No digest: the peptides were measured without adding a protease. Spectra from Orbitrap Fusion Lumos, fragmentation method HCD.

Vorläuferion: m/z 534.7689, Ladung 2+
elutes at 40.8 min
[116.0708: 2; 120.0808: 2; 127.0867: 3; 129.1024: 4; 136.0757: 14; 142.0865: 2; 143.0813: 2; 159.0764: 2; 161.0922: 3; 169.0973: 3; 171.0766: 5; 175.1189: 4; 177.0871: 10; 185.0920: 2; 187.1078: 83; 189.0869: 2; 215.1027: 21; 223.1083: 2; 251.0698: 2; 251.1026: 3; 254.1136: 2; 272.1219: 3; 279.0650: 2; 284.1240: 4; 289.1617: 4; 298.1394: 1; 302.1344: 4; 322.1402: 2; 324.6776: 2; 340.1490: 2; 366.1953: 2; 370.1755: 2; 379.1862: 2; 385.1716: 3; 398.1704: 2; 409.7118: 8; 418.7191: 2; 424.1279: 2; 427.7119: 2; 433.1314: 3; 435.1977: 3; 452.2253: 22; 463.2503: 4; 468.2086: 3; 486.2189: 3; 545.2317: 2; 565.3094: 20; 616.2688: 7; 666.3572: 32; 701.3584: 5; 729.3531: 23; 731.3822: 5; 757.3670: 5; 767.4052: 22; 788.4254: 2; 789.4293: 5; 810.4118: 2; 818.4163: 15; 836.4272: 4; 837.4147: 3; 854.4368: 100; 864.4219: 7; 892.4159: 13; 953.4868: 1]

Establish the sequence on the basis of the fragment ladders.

The precursor appears at m/z 534.7689 with charge 2+; its neutral mass is 1067.523 Da.

Here is the y series, read from the C-terminus and starting from water plus a proton (19.018):
y1 175.1189: +156.1011 = R
y2 289.1617: +114.0428 = N
y3 452.2253: +163.0636 = Y
y4 565.3094: +113.0841 = L/I
y5 666.3572: +101.0478 = T
y6 767.4052: +101.0480 = T
y7 854.4368: +87.0316 = S
The gap from the last y ion to the whole peptide (MH+) is 214.09, which corresponds to a gap (could be D + V, in either order)

Here is the b series, read from the N-terminus and starting from a proton (1.007):
b2 215.1027: +214.0954 = a gap (could be D + V, in either order)
b3 302.1344: +87.0317 = S

These steps get as far as <214.0954>STTLYNR, leaving the gaps open. L stands for leucine or isoleucine, which have the same mass.

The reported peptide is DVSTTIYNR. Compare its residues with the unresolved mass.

214.0954 = DV (calculated 214.095)
Whole peptide: calculated 1067.525 Da, measured 1067.523.

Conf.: 99%
Annotation: 136.08: immonium Y | 161.09: int(ST-CO) | 171.08: int(ST-H2O) | 175.12: y1 | 187.11: a2 | 189.09: int(ST) | 215.10: b2 | 284.12: b3-H2O | 289.16: y2 | 302.13: b3 | 324.68: y5-H2O++ | 385.17: b4-H2O | 418.72: y7-H2O++ | 435.20: y3-NH3 | 452.23: y3 | 486.22: b5-H2O | 565.31: y4 | 666.36: y5 | 767.41: y6 | 836.43: y7-H2O | 837.41: y7-NH3 | 854.44: y7